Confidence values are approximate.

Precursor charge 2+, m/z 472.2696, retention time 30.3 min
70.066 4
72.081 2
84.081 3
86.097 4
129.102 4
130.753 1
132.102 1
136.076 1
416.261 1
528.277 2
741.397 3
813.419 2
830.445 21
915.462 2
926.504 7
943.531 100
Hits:
- REIEGRAI (confidence 90%)
PTMs: none; Elemental formula: C39H70N14O13; Explained intensity: 70%; Backbone bonds with an ion: 3 of 7; Protein match: Nucleolin (NCL, P19338); Location: 546-553; Taxon: Homo sapiens; Measured neutral mass: 942.525 Da; Stretches of unproven order: R1-E4, G5-R6
Peaks accounted for:
- imm(L/I), 86.097
- y1, 132.102
- y4, 416.261
- b4, 528.277
- b6, 741.397
- precursor, 943.531

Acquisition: organism=Homo sapiens. Sample conditions: material: leukemic blasts; clinical group: acute myeloid leukemia; extract: MHC class I peptides. Note that the peptides were measured with no protease digestion. Measurements were performed with Q Exactive HF as the instrument.